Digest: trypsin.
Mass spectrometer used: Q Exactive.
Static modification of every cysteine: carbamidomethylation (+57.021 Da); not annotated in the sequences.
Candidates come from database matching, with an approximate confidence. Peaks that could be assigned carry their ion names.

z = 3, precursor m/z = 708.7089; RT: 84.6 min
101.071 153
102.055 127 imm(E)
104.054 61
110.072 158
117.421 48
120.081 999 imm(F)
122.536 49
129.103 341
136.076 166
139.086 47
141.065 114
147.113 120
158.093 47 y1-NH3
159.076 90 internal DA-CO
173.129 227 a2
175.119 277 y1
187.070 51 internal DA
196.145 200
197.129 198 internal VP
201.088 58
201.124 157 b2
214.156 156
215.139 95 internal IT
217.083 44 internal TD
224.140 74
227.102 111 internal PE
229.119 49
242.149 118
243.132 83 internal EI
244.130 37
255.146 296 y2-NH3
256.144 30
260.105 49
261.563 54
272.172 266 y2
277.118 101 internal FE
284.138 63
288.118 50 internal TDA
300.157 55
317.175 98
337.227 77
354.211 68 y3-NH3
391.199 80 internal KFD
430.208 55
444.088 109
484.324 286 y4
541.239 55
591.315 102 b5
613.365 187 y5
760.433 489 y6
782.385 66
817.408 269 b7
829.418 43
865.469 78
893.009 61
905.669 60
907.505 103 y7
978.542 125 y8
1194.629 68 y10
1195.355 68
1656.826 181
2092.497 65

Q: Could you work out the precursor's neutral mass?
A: 2123.105 Da, obtained as 3 × (m/z − 1.00728).

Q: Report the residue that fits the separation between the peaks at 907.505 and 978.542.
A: Spacing 71.037 -> alanine (A), residue mass 71.037.

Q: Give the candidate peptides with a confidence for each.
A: SIKFDPEITDAFFEIVPR
How sure: 99%
Competing matches: none close

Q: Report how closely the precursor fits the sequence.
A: By calculation the m/z is 708.7052, which means an error of +5.2 ppm.

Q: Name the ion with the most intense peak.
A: m/z 120.081 is assigned as imm(F), that is, the immonium ion of phenylalanine.